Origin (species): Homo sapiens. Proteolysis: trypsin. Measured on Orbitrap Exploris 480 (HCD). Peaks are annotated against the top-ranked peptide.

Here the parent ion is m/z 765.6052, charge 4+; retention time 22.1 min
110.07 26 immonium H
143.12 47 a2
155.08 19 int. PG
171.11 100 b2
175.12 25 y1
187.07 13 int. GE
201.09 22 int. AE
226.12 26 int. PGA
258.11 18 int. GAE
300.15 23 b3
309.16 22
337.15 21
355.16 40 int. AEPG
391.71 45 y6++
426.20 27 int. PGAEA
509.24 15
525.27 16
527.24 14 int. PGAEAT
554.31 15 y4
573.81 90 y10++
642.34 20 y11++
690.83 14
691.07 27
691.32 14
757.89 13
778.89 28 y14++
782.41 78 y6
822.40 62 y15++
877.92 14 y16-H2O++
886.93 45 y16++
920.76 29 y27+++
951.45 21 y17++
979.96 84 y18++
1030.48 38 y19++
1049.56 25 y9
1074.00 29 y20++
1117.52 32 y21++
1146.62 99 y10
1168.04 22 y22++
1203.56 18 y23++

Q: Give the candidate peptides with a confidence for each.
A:
* VAEPGAEATSSTGEESGSEHPPAVPMHNKR (prob. 99%)